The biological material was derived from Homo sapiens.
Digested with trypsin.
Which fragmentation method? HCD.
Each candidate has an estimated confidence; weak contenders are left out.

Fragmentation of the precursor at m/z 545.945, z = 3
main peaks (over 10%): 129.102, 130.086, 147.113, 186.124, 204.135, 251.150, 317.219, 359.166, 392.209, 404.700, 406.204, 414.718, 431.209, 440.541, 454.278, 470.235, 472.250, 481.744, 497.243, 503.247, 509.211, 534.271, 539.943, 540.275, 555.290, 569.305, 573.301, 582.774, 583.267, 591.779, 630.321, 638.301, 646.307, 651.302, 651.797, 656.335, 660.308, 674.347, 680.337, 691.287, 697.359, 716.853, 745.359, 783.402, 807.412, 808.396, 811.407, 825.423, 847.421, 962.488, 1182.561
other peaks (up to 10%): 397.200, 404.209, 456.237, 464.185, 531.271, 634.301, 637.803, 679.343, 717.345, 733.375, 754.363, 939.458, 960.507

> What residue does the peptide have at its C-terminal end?
K, lysine.

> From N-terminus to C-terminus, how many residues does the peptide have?
It has 14 residues.

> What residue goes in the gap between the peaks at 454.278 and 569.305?
Gap 115.027: aspartate (D), residue mass 115.027.

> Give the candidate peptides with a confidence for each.
RSDLTTHQQDHLGK
Probability: 99%

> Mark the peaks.
y2	204.135
b11(2+)	660.308
b10(2+)	591.779
y1-18	129.102
prec-17(3+)	540.275
prec-18(3+)	539.943
b6	674.347
b3	359.166
b8(2+)	470.235
y3	317.219
y4	454.278
y2-18	186.124
b7	811.407
y11-18(2+)	630.321
b9(2+)	534.271
b6-18	656.335
y1	147.113
b12(2+)	716.853
b10	1182.561
y1-17	130.086
b11-17(2+)	651.797
y7-17	808.396
b5	573.301
b10-17(2+)	583.267
y7	825.423
int HL	251.150
int HQQD	509.211
y7-18	807.412
b5-18	555.290
y8(2+)	481.744
b7(2+)	406.204
b11-18(2+)	651.302
b13(2+)	745.359
y7-17(2+)	404.700
y6	697.359
y6-17	680.337
b4	472.250
y5	569.305
y8	962.488
b10-18(2+)	582.774
y6-18	679.343
y7-18(2+)	404.209
b8	939.458
b7-18(2+)	397.200

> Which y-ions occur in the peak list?
y1, y2, y3, y4, y5, y6, y7 and y8.